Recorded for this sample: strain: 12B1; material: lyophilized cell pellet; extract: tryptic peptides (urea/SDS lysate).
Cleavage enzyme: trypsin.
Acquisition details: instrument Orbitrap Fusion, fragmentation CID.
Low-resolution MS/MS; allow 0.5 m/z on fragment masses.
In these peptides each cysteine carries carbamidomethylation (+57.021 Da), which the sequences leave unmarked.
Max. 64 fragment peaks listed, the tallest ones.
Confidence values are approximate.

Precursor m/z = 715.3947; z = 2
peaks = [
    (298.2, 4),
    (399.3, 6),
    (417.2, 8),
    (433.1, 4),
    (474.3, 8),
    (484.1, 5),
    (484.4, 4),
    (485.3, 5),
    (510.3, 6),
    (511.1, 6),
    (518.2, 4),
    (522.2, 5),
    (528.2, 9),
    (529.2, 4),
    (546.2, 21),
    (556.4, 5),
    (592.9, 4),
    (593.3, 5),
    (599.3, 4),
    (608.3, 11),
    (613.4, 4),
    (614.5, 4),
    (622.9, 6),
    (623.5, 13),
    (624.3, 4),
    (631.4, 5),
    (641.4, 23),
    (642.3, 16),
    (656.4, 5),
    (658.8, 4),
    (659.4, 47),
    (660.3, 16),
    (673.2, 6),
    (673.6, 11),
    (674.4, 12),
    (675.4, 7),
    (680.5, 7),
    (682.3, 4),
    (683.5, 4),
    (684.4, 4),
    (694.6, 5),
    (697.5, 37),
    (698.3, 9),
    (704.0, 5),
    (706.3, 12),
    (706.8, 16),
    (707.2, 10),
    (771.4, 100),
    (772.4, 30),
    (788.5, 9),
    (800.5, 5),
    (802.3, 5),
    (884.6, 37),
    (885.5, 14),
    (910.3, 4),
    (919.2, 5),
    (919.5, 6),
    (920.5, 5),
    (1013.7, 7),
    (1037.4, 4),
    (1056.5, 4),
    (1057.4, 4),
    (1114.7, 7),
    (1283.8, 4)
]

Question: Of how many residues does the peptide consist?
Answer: 14 amino acid residues.

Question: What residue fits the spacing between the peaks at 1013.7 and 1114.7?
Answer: The distance between the peaks is 101.0, which fits the residue mass of threonine (T), 101.0.

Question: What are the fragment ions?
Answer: 298.2: b3-H2O, 399.3: b4-H2O, 417.2: b4, 474.3: y5, 518.2: a5, 528.2: b5-H2O, 546.2: b5, 608.3: y12^2, 631.4: a6, 641.4: b6-H2O, 656.4: y7-H2O, 659.4: b6, 660.3: b6+i, 674.4: y7, 706.3: precursor-H2O^2, 771.4: y8, 772.4: y8+i, 884.6: y9, 885.5: y9+i, 1013.7: y10, 1114.7: y11, 1283.8: b13

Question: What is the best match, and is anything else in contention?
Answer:
1. ITTTELPSINAAAK: very high

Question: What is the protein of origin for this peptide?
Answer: CCR4-NOT transcription complex subunit 3 (AB1Y20_000584, A0AB34K8F4), residues 298 to 311.